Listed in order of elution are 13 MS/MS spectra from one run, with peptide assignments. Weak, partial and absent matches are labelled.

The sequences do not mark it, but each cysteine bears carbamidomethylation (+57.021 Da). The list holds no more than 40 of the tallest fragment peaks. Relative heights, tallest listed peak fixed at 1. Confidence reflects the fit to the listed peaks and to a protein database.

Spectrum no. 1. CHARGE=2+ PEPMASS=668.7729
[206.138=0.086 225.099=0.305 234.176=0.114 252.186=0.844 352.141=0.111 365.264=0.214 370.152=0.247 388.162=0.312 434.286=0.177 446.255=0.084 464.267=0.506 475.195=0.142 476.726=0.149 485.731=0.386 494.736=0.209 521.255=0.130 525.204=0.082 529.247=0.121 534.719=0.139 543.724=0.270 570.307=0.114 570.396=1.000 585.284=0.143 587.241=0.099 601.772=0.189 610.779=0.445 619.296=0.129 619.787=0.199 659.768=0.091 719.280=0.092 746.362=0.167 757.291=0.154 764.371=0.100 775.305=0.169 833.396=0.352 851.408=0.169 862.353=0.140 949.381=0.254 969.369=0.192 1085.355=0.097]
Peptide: YSHSGSSS[+79.9663]PDTK[+4.0251] 85%; alternatively YSHSGSS[+79.9663]SPDTK[+4.0251] 5%; alternatively YSHSGS[+79.9663]SSPDTK[+4.0251] 5%
The peaks do not settle the modification site.
Chemical formula: C51H74[2H]4N15O25P | Theoretical neutral mass: 1335.5282 Da | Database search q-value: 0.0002 | Protein's organism: Homo sapiens | Residues whose order the peaks leave open: G5-S8, P9-D10, T11-K12
Fragment matches (first sequence): y(2) (252.186), y(4) (464.267), y(8) (862.353), y(9) (949.381), y(10)++ (543.724), y(11)++ (587.241), b(3) (388.162), b(4) (475.195), b(10) (1085.355), y(2)-H2O (234.176), y(4)-H2O (446.255), y(8)-H3PO4 (764.371), y(9)-H3PO4 (851.408), y(10)-H3PO4++ (494.736), y(10)-H2O++ (534.719), b(3)-H2O (370.152), b(8)-H3PO4 (775.305), prec-H3PO4++ (619.787), prec-H2O++ (659.768), int(SH) (225.099)

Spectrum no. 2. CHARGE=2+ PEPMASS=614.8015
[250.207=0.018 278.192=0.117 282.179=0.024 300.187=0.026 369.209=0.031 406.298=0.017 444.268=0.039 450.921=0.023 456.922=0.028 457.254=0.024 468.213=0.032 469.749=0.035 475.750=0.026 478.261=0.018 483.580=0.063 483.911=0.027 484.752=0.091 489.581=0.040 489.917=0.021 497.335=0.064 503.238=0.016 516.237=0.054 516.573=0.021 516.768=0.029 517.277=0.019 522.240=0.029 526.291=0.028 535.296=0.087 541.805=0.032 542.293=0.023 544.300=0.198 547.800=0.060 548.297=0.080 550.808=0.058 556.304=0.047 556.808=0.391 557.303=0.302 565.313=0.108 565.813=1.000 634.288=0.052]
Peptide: ASS[+79.9663]R[+6.0201]EDGR[+6.0201]PR[+6.0201] 35%; alternatively AS[+79.9663]SR[+6.0201]EDGR[+6.0201]PR[+6.0201] 25%
The peaks do not settle the modification site.
Fragment matches (first sequence): y(2) (278.192), y(4) (497.335), b(6)-H3PO4 (634.288), b(9)-H3PO4++ (475.750), prec-H3PO4++ (565.813)

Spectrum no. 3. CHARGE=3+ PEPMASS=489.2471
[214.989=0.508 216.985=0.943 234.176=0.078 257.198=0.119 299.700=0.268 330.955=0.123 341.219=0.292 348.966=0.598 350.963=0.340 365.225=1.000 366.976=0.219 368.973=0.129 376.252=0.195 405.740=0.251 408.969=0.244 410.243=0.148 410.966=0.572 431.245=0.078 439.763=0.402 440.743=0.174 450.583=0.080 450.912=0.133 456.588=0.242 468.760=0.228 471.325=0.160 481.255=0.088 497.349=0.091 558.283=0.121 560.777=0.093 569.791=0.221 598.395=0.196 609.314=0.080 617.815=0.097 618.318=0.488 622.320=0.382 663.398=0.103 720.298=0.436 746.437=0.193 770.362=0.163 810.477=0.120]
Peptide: K[+4.0251]PSDGS[+79.9663]PDTK[+4.0251]PSR[+6.0201] 95%; alternatively K[+4.0251]PS[+79.9663]DGSPDTK[+4.0251]PSR[+6.0201] 5%
The peaks do not settle the modification site.
Chemical formula: C50[13C]6H87[2H]8N18O25P | Theoretical neutral mass: 1464.7157 Da | Protein's organism: Homo sapiens | Residues whose order the peaks leave open: K1-S6, P7-D8, P11-R13
Fragment matches (first sequence): y(3) (365.225), y(4) (497.349), y(5) (598.395), y(5)++ (299.700), y(7) (810.477), y(7)++ (405.740), y(9)-H3PO4++ (468.760), y(11)-H3PO4++ (569.791), y(12)-H3PO4++ (618.318), b(6)-H3PO4 (558.283), b(8)-H3PO4 (770.362), prec-H3PO4+++ (456.588)

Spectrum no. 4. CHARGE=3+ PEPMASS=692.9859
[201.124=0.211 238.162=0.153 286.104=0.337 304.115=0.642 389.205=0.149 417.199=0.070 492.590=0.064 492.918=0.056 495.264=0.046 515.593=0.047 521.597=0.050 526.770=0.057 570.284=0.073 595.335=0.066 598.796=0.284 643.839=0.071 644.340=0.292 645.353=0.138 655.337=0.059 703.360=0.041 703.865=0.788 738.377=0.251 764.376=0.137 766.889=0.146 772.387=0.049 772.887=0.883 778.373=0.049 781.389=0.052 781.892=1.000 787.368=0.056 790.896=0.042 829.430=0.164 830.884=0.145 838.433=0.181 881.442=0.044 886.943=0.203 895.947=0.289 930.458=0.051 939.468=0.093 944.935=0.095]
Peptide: TSDISS[+79.9663]PIGSHR[+6.0201]EEQEGR[+6.0201] 99%
Chemical formula: C67[13C]12H130N27O36P | Theoretical neutral mass: 2075.9312 Da | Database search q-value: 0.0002 | Protein's organism: Homo sapiens | Residues whose order the peaks leave open: T1-S2, H11-E14, Q15-E16, G17-R18
Fragment matches: y(2) (238.162), y(4) (495.264), y(8)++ (526.770), y(9)++ (570.284), y(10)++ (598.796), y(11)++ (655.337), y(12)++ (703.865), y(13)++ (787.368), y(14)++ (830.884), y(16)++ (944.935), b(3) (304.115), b(4) (417.199), y(13)-H3PO4++ (738.377), y(14)-H3PO4++ (781.892), y(15)-H3PO4++ (838.433), y(16)-H3PO4++ (895.947), y(17)-H3PO4++ (939.468), b(3)-H2O (286.104), a(4) (389.205), int(IS) (201.124)

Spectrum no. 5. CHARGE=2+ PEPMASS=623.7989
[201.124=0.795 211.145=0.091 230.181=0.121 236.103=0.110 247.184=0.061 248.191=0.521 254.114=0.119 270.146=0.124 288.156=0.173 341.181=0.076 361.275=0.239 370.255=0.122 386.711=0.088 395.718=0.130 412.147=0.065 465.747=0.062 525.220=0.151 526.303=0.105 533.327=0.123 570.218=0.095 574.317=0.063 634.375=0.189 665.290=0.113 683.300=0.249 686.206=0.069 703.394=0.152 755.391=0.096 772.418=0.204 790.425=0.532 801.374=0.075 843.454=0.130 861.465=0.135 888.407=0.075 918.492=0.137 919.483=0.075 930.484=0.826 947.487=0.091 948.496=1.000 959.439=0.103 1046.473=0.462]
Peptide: TVSASS[+79.9663]TGDLPK[+4.0251] 98%
Chemical formula: C48H80[2H]4N13O23P | Theoretical neutral mass: 1245.5792 Da | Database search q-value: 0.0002 | Protein's organism: Homo sapiens | Residues whose order the peaks leave open: T1-V2, G8-D9, P11-K12
Fragment matches: y(2) (248.191), y(3) (361.275), y(5) (533.327), y(6) (634.375), y(7) (801.374), y(8) (888.407), y(9) (959.439), y(10) (1046.473), b(2) (201.124), b(3) (288.156), y(2)-H2O (230.181), y(7)-H3PO4 (703.394), y(8)-H3PO4 (790.425), y(8)-H3PO4++ (395.718), y(9)-H3PO4 (861.465), y(10)-H3PO4 (948.496), b(3)-H2O (270.146), b(4)-H2O (341.181), int(LP) (211.145)

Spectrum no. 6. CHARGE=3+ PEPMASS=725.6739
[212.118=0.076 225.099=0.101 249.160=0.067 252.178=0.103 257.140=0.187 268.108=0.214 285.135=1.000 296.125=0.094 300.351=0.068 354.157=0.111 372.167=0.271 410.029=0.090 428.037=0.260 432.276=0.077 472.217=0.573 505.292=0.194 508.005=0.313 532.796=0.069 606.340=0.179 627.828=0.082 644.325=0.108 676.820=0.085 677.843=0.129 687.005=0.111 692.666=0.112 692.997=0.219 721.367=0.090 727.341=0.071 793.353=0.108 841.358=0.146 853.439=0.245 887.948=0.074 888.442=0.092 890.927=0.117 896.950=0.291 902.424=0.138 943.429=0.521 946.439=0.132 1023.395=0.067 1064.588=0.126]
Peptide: FHSPSTTWS[+79.9663]PNK[+4.0251]DTPQEK[+4.0251] 75%; alternatively FHSPSTT[+79.9663]WSPNK[+4.0251]DTPQEK[+4.0251] 5%
The peaks do not settle the modification site.
Fragment matches (first sequence): y(4) (505.292), y(5) (606.340), y(6) (721.367), y(9) (1064.588), y(9)++ (532.796), y(15)++ (902.424), b(2) (285.135), b(3) (372.167), y(15)-H3PO4++ (853.439), y(16)-H3PO4++ (896.950), b(3)-H2O (354.157), a(2) (257.140), int(HS) (225.099)

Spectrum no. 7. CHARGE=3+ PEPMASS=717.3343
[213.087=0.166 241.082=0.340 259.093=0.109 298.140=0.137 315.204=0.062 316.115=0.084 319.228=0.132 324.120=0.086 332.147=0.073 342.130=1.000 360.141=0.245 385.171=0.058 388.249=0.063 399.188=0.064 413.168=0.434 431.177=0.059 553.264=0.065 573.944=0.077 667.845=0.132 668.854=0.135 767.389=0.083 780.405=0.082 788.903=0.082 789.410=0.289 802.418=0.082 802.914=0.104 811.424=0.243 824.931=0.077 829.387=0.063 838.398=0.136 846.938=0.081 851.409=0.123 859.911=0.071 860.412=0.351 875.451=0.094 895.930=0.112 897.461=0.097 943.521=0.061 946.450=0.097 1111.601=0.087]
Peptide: S[+79.9663]ETAPAETATPAPVEK[+4.0251]S[+79.9663]PAK[+4.0251] 30%; alternatively SETAPAETAT[+79.9663]PAPVEK[+4.0251]S[+79.9663]PAK[+4.0251] 20%; alternatively SET[+79.9663]APAETATPAPVEK[+4.0251]S[+79.9663]PAK[+4.0251] 10%
The peaks do not settle the modification site.
Fragment matches (first sequence): y(3) (319.228), y(8) (943.521), y(10) (1111.601), y(4)-H3PO4 (388.249)

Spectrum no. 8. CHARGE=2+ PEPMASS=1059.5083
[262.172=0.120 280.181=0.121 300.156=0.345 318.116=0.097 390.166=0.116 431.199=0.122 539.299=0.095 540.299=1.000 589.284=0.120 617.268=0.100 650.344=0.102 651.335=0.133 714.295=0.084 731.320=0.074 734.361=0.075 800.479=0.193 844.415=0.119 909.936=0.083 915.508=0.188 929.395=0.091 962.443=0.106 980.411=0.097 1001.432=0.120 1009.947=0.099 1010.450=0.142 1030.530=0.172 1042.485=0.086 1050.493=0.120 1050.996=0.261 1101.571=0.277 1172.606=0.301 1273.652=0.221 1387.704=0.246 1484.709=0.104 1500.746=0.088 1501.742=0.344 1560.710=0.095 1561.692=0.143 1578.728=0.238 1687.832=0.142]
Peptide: LGEMWNNTAADDK[+4.0251]QPYEK[+4.0251] 99%
Chemical formula: C91H128[2H]8N24O32S | Theoretical neutral mass: 2116.9975 Da | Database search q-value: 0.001 | Protein's organism: Homo sapiens | Residues whose order the peaks leave open: L1-E3, K13-Q14, P15-Y16, E17-K18
Fragment matches: y(2) (280.181), y(4) (540.299), y(6) (800.479), y(7) (915.508), y(8) (1030.530), y(9) (1101.571), y(10) (1172.606), y(11) (1273.652), y(12) (1387.704), y(13) (1501.742), y(14) (1687.832), y(14)++ (844.415), y(15)++ (909.936), b(3) (300.156), b(4) (431.199), b(6) (731.320), b(14) (1578.728), y(2)-H2O (262.172), y(5)-H2O (650.344), y(5)-NH3 (651.335), y(13)-NH3 (1484.709), b(6)-NH3 (714.295), b(8)-NH3 (929.395), b(14)-H2O (1560.710), b(14)-NH3 (1561.692), prec-H2O++ (1050.493), prec-NH3++ (1050.996), int(GEM) (318.116), int(PYE) (390.166)

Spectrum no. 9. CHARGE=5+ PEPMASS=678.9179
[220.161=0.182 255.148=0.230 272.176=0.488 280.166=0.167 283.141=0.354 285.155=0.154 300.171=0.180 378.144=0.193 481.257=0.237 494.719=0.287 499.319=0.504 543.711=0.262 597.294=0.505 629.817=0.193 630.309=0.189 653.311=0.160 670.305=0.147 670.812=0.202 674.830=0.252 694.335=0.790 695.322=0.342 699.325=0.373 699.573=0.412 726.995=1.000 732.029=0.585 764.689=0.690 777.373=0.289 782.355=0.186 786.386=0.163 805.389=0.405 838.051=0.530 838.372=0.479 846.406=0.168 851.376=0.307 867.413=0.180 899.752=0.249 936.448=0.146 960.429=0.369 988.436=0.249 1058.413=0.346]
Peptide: SK[+4.0251]S[+79.9663]PIPGQGYLGTER[+6.0201]PSSVSSVHS[+79.9663]EGDYHR[+6.0201] 85%
Chemical formula: C125[13C]12H210[2H]4N42O54P2 | Theoretical neutral mass: 3389.5419 Da | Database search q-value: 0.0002 | Protein's organism: Homo sapiens | Residues whose order the peaks leave open: S1-K2, S3-I5, G7-Q8, G12-V22, H23-S24, G26-D27, Y28-R30
Fragment matches: y(3) (481.257), y(5) (653.311), y(6) (782.355), y(8)++ (543.711), y(19)+++ (726.995), y(20)+++ (764.689), y(22)+++ (838.051), y(24)+++ (899.752), b(2) (220.161), b(5) (597.294), b(9) (936.448), y(7)-H3PO4 (851.376), y(8)-H3PO4 (988.436), y(8)-H3PO4++ (494.719), b(5)-H3PO4 (499.319), int(PGQ) (283.141), int(S[+79.9663]PI) (378.144)

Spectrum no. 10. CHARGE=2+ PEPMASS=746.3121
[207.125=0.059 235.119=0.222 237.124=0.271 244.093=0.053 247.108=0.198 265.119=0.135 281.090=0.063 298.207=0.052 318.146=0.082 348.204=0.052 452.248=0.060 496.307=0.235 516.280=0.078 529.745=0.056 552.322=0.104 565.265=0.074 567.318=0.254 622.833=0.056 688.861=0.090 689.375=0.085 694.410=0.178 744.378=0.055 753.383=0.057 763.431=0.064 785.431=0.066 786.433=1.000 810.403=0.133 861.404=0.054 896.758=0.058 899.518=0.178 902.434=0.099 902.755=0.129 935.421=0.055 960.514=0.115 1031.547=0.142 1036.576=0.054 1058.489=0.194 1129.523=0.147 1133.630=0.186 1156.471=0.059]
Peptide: YTAGS[+79.9663]AS[+79.9663]PTPTFK[+4.0251] 98%
Chemical formula: C60H88[2H]4N14O26P2 | Theoretical neutral mass: 1490.6034 Da | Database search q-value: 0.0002 | Protein's organism: Homo sapiens | Residues whose order the peaks leave open: Y1-T2, G4-A6, P8-T9, P10-T11, F12-K13
Fragment matches: y(2) (298.207), y(4) (496.307), y(6) (694.410), y(7) (861.404), y(10) (1156.471), b(2) (265.119), y(7)-H3PO4 (763.431), y(10)-H3PO4 (1058.489), y(10)-H3PO4++ (529.745), y(11)-H3PO4 (1129.523), y(11)-H3PO4++ (565.265), b(2)-H2O (247.108), b(3)-H2O (318.146), a(2) (237.124)

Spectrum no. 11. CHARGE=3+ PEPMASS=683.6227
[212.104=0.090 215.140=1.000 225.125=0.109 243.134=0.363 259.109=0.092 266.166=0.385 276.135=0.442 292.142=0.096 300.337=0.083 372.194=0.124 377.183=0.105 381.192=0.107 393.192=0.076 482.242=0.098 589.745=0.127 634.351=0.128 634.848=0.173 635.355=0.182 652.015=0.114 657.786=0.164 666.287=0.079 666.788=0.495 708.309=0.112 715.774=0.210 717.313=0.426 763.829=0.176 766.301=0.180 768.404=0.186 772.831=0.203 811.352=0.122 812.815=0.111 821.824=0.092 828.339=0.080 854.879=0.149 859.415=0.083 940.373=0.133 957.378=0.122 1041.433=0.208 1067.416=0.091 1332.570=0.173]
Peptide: ELFQTPGHTEES[+79.9663]MTDDK[+4.0251] 95%
Chemical formula: C82H122[2H]4N21O36PS | Theoretical neutral mass: 2047.8384 Da | Protein's organism: Homo sapiens | Residues whose order the peaks leave open: E1-L2, F3-Q4, P6-M13, D16-K17
Fragment matches: y(2) (266.166), y(3) (381.192), y(4) (482.242), y(12)++ (715.774), y(13)++ (766.301), b(2) (243.134), y(7)-H3PO4 (811.352), y(9)-H3PO4 (1041.433), y(10)-H3PO4++ (589.745), y(12)-H3PO4 (1332.570), y(12)-H3PO4++ (666.788), y(13)-H3PO4++ (717.313), y(14)-NH3++ (821.824), y(15)-H3PO4++ (854.879), b(2)-H2O (225.125), b(3)-H2O (372.194), a(2) (215.140), int(FQ) (276.135), int(PGH) (292.142), int(FQT) (377.183)

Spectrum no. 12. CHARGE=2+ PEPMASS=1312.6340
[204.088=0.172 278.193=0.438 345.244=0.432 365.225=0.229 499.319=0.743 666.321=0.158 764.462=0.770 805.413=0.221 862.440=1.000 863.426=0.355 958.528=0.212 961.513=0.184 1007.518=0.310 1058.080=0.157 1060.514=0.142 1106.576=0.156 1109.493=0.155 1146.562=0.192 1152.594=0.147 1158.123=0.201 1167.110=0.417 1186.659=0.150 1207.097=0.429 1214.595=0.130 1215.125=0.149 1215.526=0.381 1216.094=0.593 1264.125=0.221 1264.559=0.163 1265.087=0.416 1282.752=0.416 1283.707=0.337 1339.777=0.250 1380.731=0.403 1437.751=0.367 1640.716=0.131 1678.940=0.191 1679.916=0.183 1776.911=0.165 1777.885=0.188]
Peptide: NLSPTPAS[+79.9663]PNQGPPPQVPVS[+79.9663]PGPPK[+4.0251] 60%; alternatively NLS[+79.9663]PTPASPNQGPPPQVPVS[+79.9663]PGPPK[+4.0251] 15%; alternatively NLSPT[+79.9663]PASPNQGPPPQVPVS[+79.9663]PGPPK[+4.0251] 15%
The peaks do not settle the modification site.
Protein's organism: Homo sapiens
Fragment matches (first sequence): y(3) (345.244), y(5) (499.319), y(6) (666.321), y(8) (862.440), y(9) (961.513), y(13) (1380.731), y(14) (1437.751), y(17) (1776.911), y(8)-H3PO4 (764.462), y(13)-H3PO4 (1282.752), y(14)-H3PO4 (1339.777), y(17)-H3PO4 (1678.940), y(20)-H3PO4++ (1007.518), y(22)-H3PO4++ (1106.576), b(12)-H3PO4 (1146.562)

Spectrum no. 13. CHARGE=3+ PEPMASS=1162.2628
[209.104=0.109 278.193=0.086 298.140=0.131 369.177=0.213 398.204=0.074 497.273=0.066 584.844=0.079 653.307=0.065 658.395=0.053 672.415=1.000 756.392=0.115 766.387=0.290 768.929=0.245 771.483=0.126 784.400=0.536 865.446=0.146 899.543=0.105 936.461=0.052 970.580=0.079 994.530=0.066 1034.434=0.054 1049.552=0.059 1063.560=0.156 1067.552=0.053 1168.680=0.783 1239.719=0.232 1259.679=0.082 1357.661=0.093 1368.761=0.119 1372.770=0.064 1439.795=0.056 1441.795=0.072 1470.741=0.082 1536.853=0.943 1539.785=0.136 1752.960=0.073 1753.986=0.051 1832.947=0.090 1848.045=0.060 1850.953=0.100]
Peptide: HAPTYTIPLS[+79.9663]PVLS[+79.9663]PTLPAEAPTAQVPPSLPR[+6.0201] 95%
Chemical formula: C147[13C]6H246N38O50P2 | Theoretical neutral mass: 3483.7552 Da | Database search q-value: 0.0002 | Protein's organism: Homo sapiens | Residues whose order the peaks leave open: H1-A2, P3-T4, Y5-I7, P8-L9, S10-V12, P15-L17, P22-T23, P27-L30, P31-R32
Fragment matches: y(2) (278.193), y(6) (672.415), y(7) (771.483), y(8) (899.543), y(9) (970.580), y(11) (1168.680), y(11)++ (584.844), y(12) (1239.719), y(13) (1368.761), y(14) (1439.795), y(15) (1536.853), y(15)++ (768.929), y(18) (1848.045), y(28)++ (1539.785), b(2) (209.104), b(7) (784.400), b(9) (994.530), b(12) (1357.661), b(13) (1470.741), b(6)-H2O (653.307), b(7)-H2O (766.387), b(10)-H3PO4 (1063.560), b(12)-H3PO4 (1259.679), b(13)-H3PO4 (1372.770), b(17)-H3PO4 (1850.953), int(PAE) (298.140), int(PAEA) (369.177), int(PTAQ) (398.204), int(PTAQV) (497.273)

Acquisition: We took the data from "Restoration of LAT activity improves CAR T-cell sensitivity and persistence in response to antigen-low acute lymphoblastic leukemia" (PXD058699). Biological source: Homo sapiens. The sample: strain: Jurkat (CD22BBz CAR clone) co-incubated with NALM6; material: cells; time: 15 min co-incubation; extract: phosphopeptides (TiO2 and Fe-NTA enrichment); fraction: high pH fraction 11. The enzyme used for digestion was trypsin. The fragmentation method was HCD, and the measurements were made on Q Exactive HF-X.